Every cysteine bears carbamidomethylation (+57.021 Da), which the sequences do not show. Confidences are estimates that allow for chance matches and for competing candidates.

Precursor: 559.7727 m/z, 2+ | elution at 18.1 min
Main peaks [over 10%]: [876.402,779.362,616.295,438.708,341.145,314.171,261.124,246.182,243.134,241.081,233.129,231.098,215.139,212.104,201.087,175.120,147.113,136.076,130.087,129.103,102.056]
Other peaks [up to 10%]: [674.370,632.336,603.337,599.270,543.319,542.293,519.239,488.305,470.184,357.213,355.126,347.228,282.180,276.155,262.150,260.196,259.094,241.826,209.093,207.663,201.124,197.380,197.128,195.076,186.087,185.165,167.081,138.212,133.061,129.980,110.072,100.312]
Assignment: LEPYPNEEK (almost certain)
Modifications: none
Molecular formula: C50H75N11O18
Calculated mass: 1117.5292 Da
Error: +1.5 ppm
Intensity explained: 70%
Bond coverage: 6 of 8
Specificity: one end was not made by the enzyme
Marked peaks: 102.056 imm(E), 129.103 y1-H2O+, 130.087 y1-NH3+, 136.076 imm(Y), 147.113 y1+, 212.104 int. PN, 215.139 a2+, 231.098 int. EE-CO, 233.129 int. PY-CO, 241.081 int. EE-H2O, 243.134 b2+, 259.094 int. EE, 261.124 int. PY, 276.155 y2+, 341.145 int. PNE, 438.708 y7++, 519.239 y4+, 599.270 y5-NH3+, 616.295 y5+, 779.362 y6+, 876.402 y7+

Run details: Enzyme used for proteolysis: trypsin. Which instrument and fragmentation? Q Exactive HF and HCD.